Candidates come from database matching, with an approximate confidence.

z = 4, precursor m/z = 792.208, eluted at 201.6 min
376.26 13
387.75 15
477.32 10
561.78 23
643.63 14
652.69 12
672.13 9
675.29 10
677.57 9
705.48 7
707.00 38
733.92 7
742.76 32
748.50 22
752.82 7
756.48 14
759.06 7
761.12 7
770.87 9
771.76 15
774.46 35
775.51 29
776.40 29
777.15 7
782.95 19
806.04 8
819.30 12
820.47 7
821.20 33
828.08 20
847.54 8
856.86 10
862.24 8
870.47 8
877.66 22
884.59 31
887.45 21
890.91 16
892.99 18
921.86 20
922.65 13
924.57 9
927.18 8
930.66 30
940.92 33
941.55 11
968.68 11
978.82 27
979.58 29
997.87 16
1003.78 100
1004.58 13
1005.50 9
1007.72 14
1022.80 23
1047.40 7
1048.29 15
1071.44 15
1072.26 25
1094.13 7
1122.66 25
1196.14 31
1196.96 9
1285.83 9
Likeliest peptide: (+229.16)-FLGYTEK(+229.16)DIELLYPYK(+229.16)EK(+229.16)
Reliability: 99%
Next best: none in contention
Formula: C140[13C]16H241N25[15N]4O39
Calculated monoisotopic mass: 3164.8185 Da
Share of listed intensity explained: 34%
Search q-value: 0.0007
Residues whose order the peaks leave open: G3-E6, K7-D8, Y15-E17
Identified fragments:
376.26 13 y1
387.75 15 n/a
477.32 10 n/a
561.78 23 n/a
643.63 14 y6 2+
652.69 12 n/a
672.13 9 n/a
675.29 10 n/a
677.57 9 n/a
705.48 7 n/a
707.00 38 b8 2+
733.92 7 n/a
742.76 32 y12 3+
748.50 22 n/a
752.82 7 n/a
756.48 14 y8 2+
759.06 7 n/a
761.12 7 n/a
770.87 9 n/a
771.76 15 n/a
774.46 35 n/a
775.51 29 n/a
776.40 29 n/a
777.15 7 n/a
782.95 19 n/a
806.04 8 n/a
819.30 12 n/a
820.47 7 n/a
821.20 33 y9 2+
828.08 20 b10 2+
847.54 8 n/a
856.86 10 n/a
862.24 8 n/a
870.47 8 n/a
877.66 22 y10 2+
884.59 31 b11 2+
887.45 21 n/a
890.91 16 n/a
892.99 18 y16 3+
921.86 20 n/a
922.65 13 n/a
924.57 9 n/a
927.18 8 n/a
930.66 30 y17 3+
940.92 33 b12 2+
941.55 11 n/a
968.68 11 n/a
978.82 27 n/a
979.58 29 n/a
997.87 16 n/a
1003.78 100 n/a
1004.58 13 n/a
1005.50 9 n/a
1007.72 14 y4-H2O
1022.80 23 b13 2+
1047.40 7 n/a
1048.29 15 n/a
1071.44 15 b14 2+
1072.26 25 n/a
1094.13 7 n/a
1122.66 25 y5
1196.14 31 n/a
1196.96 9 n/a
1285.83 9 y6

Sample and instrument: Sample source (organism): Rattus norvegicus. Sample conditions: strain: Han Wistar (RjHan:WI); time: 12 weeks on diet; diet: CDAA and CSAA animals mixed in one TMT plex. Protease: trypsin. MS/MS on Orbitrap Fusion Lumos, fragmentation by CID. Fragment tolerance: 0.5 m/z.